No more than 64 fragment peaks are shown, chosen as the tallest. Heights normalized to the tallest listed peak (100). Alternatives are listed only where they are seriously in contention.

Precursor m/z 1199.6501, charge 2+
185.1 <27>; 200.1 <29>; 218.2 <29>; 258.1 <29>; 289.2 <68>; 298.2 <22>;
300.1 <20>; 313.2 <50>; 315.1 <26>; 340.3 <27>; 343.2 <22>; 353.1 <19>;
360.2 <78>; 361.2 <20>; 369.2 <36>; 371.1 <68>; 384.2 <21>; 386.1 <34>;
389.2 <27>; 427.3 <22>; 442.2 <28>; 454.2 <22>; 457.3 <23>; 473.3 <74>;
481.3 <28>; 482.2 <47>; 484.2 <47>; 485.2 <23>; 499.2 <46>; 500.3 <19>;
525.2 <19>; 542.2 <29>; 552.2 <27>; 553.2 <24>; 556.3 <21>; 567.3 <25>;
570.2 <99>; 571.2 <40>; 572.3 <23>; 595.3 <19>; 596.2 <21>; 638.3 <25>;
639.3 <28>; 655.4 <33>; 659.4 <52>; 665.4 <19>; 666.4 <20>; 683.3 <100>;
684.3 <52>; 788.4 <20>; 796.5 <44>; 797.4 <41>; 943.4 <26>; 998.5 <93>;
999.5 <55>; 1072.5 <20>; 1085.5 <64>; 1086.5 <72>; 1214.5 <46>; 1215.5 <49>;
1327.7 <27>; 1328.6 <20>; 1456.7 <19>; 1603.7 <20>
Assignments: {"y2": 218.2, "y3": 289.2, "y4": 360.2, "y5": 473.3, "y6": 572.3, "y7": 659.4, "y8": 788.4, "y10": 998.5, "y11": 1085.5, "y12": 1214.5, "y13": 1327.7, "b2": 185.1, "b3": 313.2, "b4": 384.2, "b5": 499.2, "b6": 570.2, "b7": 683.3, "b8": 796.5, "b9": 943.4, "y2-18": 200.1, "y4-17": 343.2, "b5-18": 481.3, "b5-17": 482.2, "b6-18": 552.2, "b7-18": 665.4, "b7-17": 666.4, "a6": 542.2, "a7 or y13-18^2": 655.4, "y4 iso1": 361.2, "b5 iso1": 500.3, "b6 iso1": 571.2, "b7 iso1": 684.3, "y10 iso1": 999.5, "y13 iso1": 1328.6}
Putative peptide: IAQADALLM[Oxidation]QLESPLESVLAAAK
How sure: confident, 99%
Share of listed intensity explained: 62% | Backbone bonds with an ion: 19 of 22 | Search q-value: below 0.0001 | Observed mass: 2397.286 Da | Order not fixed by the main ion series: I1-A2, P14-L15, A22-K23

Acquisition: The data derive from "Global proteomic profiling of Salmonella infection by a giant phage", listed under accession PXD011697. Taxonomy: Salmonella phage SPN3US. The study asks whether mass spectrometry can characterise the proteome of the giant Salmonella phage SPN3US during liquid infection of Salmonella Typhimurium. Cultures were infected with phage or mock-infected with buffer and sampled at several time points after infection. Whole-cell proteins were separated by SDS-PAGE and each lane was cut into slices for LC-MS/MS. Protein cleavage by trypsin. The data come from Orbitrap Fusion Lumos. The fragment scans are low resolution (about ±0.5 m/z).